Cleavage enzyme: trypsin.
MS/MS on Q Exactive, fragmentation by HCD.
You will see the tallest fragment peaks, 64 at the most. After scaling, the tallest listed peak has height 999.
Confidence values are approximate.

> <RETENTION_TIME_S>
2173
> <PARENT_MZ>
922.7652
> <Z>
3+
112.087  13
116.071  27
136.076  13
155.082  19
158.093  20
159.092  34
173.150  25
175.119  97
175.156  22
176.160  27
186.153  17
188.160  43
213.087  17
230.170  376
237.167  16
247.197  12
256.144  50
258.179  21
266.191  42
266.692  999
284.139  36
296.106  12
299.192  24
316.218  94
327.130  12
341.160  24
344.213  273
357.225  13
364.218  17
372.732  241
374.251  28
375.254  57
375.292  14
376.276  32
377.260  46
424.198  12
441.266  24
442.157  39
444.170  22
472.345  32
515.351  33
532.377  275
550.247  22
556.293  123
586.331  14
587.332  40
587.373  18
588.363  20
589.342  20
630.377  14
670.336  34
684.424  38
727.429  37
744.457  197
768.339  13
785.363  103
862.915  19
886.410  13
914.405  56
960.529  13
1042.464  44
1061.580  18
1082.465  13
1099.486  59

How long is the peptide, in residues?
The peptide has 19 residues.

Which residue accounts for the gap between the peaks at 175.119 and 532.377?
The match is lysine (K) with a TMT 6/10/11-plex tag: gap 357.258, residue mass 357.258.

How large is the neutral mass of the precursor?
(m/z − 1.00728) × 3 = 2765.274 Da.

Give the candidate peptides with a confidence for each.
(+229.16)-NPDNDEQGPWC(+57.02)YTTDPDK(+229.16)R - very high

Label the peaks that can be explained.
266.69 = y_2 2+; 230.17 = intact tag; 532.38 = y_2; 344.21 = b_1; 372.73 = y_4 2+; 744.46 = y_4; 556.29 = b_3; 785.36 = b_5; 175.12 = y_1; 316.22 = a_1; 1099.49 = b_8; 914.41 = b_6; 256.14 = PW-CO internal; 1042.46 = b_7; 442.16 = PDND internal; 727.43 = y_4-NH3; 284.14 = PW internal; 159.09 = immonium W; 670.34 = b_4; 515.35 = y_2-NH3; 341.16 = GPW internal; 441.27 = b_2; 444.17 = PWC(+57.02) internal; 258.18 = y_2-NH3 2+; 158.09 = y_1-NH3; 155.08 = GP internal; 862.92 = y_12 2+; 1061.58 = y_7; 364.22 = y_4-NH3 2+; 213.09 = PD internal; 630.38 = y_3-NH3; 886.41 = a_6; 960.53 = y_6; 136.08 = immonium Y; 1082.47 = b_8-NH3; 112.09 = immonium R-NH3; 768.34 = b_5-NH3; 327.13 = PDN internal

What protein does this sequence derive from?
Plasminogen (Plg, P20918), residues 154 to 172.

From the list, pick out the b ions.
b1, b2, b3, b4, b5, b6, b7 and b8.

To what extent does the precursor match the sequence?
The error is -0.7 ppm, given a calculated m/z of 922.7658.